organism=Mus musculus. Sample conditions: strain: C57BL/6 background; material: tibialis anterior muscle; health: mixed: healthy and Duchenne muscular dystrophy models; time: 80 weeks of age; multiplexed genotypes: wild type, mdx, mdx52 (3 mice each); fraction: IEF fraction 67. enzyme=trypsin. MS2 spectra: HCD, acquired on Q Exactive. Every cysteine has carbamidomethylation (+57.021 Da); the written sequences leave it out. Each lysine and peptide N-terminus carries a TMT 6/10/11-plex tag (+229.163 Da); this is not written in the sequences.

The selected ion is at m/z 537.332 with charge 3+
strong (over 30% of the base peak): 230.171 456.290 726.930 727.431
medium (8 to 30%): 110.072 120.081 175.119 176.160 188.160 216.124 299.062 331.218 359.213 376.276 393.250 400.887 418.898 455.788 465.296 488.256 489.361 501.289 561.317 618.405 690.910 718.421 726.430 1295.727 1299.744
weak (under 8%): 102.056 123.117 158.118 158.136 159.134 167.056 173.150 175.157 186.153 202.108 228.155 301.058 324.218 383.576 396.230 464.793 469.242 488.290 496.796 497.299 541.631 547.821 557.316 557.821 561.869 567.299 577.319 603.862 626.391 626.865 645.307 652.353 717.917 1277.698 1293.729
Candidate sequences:
#1 EEFKELK, 98%
Molecular formula: C66[13C]12H127N12[15N]3O20; Matched intensity: 31%; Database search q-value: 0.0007; Protein's organism: Mus musculus
Marked peaks: immonium E at 102.06 | immonium F at 120.08 | whole tag at 230.17 | a1 at 331.22 | b1 at 359.21 | y1 at 376.28 | b2 at 488.26 | y2 at 489.36 | b4^2+ at 496.80 | b5^2+ at 561.32 | y5^2+ at 561.87 | y3 at 618.41 | y6^2+ at 626.39